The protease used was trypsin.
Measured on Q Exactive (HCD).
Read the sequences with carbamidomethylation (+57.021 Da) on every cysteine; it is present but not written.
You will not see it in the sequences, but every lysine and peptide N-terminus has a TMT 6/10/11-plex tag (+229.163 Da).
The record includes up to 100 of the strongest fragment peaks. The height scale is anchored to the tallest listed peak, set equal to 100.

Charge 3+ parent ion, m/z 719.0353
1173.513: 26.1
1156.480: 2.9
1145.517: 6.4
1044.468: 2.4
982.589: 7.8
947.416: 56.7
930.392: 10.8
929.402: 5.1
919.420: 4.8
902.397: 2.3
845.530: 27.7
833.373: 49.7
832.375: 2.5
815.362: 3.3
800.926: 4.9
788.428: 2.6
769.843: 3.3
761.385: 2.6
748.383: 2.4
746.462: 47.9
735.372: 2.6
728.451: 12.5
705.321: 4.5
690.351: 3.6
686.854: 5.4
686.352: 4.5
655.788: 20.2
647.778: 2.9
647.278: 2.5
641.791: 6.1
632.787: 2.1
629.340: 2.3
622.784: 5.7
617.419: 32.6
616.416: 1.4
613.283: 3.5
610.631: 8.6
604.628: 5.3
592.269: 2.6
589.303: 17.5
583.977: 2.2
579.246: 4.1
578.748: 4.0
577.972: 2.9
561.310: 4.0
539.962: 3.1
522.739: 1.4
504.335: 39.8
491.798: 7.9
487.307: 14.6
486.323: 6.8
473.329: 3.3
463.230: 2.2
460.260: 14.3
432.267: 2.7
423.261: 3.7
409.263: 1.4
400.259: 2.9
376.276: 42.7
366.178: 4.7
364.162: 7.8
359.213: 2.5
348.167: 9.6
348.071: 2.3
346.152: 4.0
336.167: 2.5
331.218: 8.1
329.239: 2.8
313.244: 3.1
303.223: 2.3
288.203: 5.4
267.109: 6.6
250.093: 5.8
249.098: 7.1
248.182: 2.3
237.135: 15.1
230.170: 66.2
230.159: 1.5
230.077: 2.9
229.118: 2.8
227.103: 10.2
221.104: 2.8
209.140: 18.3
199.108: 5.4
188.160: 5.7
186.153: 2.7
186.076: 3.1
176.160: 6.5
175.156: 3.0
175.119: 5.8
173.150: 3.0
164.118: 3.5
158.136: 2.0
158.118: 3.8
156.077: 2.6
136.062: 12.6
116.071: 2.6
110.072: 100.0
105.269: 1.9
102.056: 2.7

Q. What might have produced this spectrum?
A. TEEEDNPEHVEIQK
Posterior probability: 99%

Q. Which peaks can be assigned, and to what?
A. 376.276 y1+; 504.335 y2+; 617.419 y3+; 746.462 y4+; 845.530 y5+; 982.589 y6+; 491.798 y6++; 331.218 b1+; 460.260 b2+; 589.303 b3+; 833.373 b5+; 947.416 b6+; 1044.468 b7+; 1173.513 b8+; 655.788 b9++; 705.321 b10++; 769.843 b11++; 486.323 y2-H2O+; 487.307 y2-NH3+; 728.451 y4-H2O+; 815.362 b5-H2O+; 929.402 b6-H2O+; 930.392 b6-NH3+; 1156.480 b8-NH3+; 647.278 b9-NH3++; 303.223 a1+; 432.267 a2+; 561.310 a3+; 919.420 a6+; 1145.517 a8+; 199.108 int. PE-CO; 209.140 int. HV-CO; 227.103 int. PE; 229.118 int. VE; 230.077 int. DN; 237.135 int. HV; 249.098 int. EH-H2O; 267.109 int. EH; 346.152 int. PEH-H2O; 348.167 int. EHV-H2O; 364.162 int. PEH; 366.178 int. EHV; 463.230 int. PEHV; 592.269 int. PEHVE; 102.056 imm E; 110.072 imm H; 230.170 whole tag; 647.778 b9-NH3++ iso1

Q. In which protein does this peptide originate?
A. U3 small nucleolar ribonucleoprotein protein MPP10 (Mphosph10, Q810V0), residues 486 to 499.

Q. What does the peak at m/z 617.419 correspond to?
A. m/z 617.419 represents y3+, namely the last 3 residues (IQK), charge 1+.

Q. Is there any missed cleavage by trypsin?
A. No, none.